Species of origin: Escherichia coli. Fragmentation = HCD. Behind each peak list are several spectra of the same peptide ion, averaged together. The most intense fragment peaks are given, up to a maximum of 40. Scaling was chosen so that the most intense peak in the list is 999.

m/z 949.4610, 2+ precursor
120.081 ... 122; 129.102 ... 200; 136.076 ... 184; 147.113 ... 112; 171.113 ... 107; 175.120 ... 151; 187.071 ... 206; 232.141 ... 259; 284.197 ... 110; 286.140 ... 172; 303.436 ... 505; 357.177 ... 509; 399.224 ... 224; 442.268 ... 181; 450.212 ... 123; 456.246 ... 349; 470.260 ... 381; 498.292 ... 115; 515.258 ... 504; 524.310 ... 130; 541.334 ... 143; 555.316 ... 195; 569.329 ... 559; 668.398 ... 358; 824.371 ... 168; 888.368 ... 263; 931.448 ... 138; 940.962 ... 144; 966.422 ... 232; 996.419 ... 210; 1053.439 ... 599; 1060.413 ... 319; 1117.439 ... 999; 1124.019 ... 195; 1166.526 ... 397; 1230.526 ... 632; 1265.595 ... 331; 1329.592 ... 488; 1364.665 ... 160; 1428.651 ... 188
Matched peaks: 175.120: y1; 450.212: y4; 888.368: y8; 1060.413: y10; 1117.439: y11; 1230.526: y12; 1329.592: y13; 1428.651: y14; 171.113: b2; 286.140: b3; 357.177: b4; 470.260: b5; 569.329: b6; 668.398: b7; 824.371: y8-CH4SO; 996.419: y10-CH4SO; 1053.439: y11-CH4SO; 1166.526: y12-CH4SO; 1265.595: y13-CH4SO; 1364.665: y14-CH4SO; 442.268: a5; 541.334: a6; 187.071: internal DA; 284.197: internal ALV; 399.224: internal DALV; 136.076: immonium Y
ID: GIDALVVIGGDGSYMGAM(+15.99)R
Estimated probability: 90%
Next best: GIDALVVIGGDGSYM(+15.99)GAMR (10%)
Modified residues: oxidation on M18
Elemental formula: C80H132N22O27S2
Intensity explained: 72%
Bonds covered: 11 of 18
Protein match: ATP-dependent 6-phosphofructokinase isozyme 1 (pfkA, P0A796)
Residues the ladder does not order: G1-I2, G10-D11, G12-M15, G16-M18